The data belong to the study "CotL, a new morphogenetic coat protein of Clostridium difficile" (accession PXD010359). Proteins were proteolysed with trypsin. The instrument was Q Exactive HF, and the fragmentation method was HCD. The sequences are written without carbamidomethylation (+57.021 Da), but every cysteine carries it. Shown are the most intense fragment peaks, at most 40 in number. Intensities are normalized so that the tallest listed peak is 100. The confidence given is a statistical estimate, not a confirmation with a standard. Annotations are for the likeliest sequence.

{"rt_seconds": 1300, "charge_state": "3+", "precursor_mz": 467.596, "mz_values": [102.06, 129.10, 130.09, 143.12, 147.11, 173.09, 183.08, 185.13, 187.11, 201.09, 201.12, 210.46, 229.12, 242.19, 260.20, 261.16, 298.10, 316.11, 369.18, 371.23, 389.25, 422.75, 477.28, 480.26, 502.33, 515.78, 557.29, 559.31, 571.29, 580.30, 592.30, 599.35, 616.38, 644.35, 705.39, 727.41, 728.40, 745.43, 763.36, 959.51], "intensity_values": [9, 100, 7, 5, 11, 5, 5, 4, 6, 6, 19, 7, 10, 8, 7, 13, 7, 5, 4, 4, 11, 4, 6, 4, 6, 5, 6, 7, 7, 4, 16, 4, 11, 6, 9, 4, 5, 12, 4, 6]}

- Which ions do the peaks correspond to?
  147.11 = y1 | 261.16 = y2 | 389.25 = y3 | 502.33 = y4 | 616.38 = y5 | 745.43 = y6 | 422.75 = y7 2+ | 959.51 = y8 | 480.26 = y8 2+ | 515.78 = y9 2+ | 580.30 = y10 2+ | 644.35 = y11 2+ | 242.19 = b2 | 371.23 = b3 | 557.29 = b5 | 129.10 = y1-H2O | 130.09 = y1-NH3 | 599.35 = y5-NH3 | 727.41 = y6-H2O | 728.40 = y6-NH3 | 571.29 = y10-H2O 2+ | 298.10 = int(EAD-H2O) | 316.11 = int(EAD) | 102.06 = imm(E)

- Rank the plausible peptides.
  1) LKEADVENIKNK (firm, 99%)

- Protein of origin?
  Uridine kinase (CD630_05570, Q189A1), residues 118 to 129.

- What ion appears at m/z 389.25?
  The ion y3 accounts for m/z 389.25: the last 3 residues (KNK), charge 1+.